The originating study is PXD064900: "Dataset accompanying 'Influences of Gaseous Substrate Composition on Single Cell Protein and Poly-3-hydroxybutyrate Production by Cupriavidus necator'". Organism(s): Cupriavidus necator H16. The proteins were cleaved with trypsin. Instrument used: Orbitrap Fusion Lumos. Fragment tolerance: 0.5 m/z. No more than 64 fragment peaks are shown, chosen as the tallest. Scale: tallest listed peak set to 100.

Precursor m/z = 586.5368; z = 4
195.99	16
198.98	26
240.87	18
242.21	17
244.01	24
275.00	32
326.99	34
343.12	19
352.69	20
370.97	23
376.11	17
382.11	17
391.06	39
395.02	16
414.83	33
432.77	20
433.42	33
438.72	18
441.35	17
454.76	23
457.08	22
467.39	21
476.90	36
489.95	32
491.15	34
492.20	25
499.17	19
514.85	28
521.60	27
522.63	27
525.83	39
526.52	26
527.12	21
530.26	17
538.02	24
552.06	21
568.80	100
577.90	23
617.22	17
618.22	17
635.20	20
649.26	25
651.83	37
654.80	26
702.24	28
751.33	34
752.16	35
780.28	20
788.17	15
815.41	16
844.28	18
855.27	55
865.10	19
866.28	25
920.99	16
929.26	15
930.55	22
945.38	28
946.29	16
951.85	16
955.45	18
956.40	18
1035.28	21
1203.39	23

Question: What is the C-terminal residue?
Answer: K (lysine).

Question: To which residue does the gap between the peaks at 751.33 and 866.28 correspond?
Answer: The observed gap, 114.95, agrees with the residue mass of aspartate (D), 115.03.

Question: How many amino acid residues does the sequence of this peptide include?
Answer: 22 residues long.

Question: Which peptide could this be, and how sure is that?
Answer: KFDPNTDGAKAGKFDPYTDGAK 99%

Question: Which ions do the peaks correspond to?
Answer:
b3 2+ or y4 2+	195.99
y3	275.00
y7 2+	376.11
b3	391.06
y5	491.15
b10 2+	538.02
y12 2+	635.20
y19 3+	651.83
y7	751.33
y8	866.28
b9-NH3	929.26
b19 2+	1035.28

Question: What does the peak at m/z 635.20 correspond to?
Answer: At m/z 635.20: y12 2+, corresponding to the last 12 residues (AGKFDPYTDGAK), charge 2+.

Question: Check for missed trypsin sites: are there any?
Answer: Cleavage was missed after K1, K10 and K13, for a total of 3.

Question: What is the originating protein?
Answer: Uncharacterized protein (H16_A1359, Q0KBX4), residues 76 to 97.